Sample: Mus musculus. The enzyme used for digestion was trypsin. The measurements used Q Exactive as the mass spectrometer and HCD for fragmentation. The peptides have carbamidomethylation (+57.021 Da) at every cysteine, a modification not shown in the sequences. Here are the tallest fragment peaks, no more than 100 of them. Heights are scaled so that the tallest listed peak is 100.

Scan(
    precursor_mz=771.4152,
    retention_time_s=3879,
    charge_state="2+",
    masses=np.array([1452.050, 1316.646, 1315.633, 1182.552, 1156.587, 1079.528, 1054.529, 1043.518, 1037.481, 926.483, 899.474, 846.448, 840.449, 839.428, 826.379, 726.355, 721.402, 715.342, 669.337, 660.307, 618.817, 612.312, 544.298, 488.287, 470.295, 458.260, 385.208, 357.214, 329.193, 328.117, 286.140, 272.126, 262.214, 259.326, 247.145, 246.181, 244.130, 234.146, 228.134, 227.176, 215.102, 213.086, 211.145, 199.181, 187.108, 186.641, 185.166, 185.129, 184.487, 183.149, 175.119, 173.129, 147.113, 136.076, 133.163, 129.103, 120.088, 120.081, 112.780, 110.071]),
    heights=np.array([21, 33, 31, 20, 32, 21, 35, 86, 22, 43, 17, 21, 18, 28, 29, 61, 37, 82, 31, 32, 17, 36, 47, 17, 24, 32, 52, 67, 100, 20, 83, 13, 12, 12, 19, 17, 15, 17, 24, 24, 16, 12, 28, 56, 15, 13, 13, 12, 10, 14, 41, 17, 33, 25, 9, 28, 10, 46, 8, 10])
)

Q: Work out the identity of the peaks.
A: 175.119 is y1, 329.193 is y3, 612.312 is y6, 669.337 is y7, 726.355 is y8, 1054.529 is y11, 1315.633 is y14, 227.176 is b2, 488.287 is b5, 199.181 is a2, 228.134 is int. LGG, 120.081 is immonium F, 1316.646 is y14 13C

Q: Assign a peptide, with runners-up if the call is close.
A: LLGGFQSLGGPGEPGR (secure)

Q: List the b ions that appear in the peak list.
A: b2 and b5.

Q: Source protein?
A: Ankyrin repeat domain 34A (Ankrd34a, B2RW11), residues 480 to 495.

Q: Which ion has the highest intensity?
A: The signal at m/z 329.193 corresponds to y3, namely the last 3 residues (PGR), charge 1+.